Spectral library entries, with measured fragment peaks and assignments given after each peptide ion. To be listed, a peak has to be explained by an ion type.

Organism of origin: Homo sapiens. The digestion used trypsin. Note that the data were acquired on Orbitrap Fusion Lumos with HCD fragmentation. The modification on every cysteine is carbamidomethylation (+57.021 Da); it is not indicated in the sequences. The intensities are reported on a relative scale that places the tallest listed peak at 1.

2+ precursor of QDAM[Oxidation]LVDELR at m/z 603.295
175.119 | 0.316 "y1"
244.093 | 0.153 "b2"
288.203 | 0.226 "y2"
298.103 | 0.072 "b3-NH3"
417.245 | 0.153 "y3"
445.139 | 0.416 "b4-NH3"
532.273 | 0.421 "y4"
558.222 | 0.090 "b5-NH3"
594.290 | 1.000 "precursor-H2O 2+"
631.341 | 0.499 "y5"
744.425 | 0.418 "y6"
891.456 | 0.114 "y7"
898.498 | 0.084 "y8-CH4SO"
945.480 | 0.127 "y8-NH3"
962.494 | 0.170 "y8"
1077.527 | 0.114 "y9"
Confidence: almost certain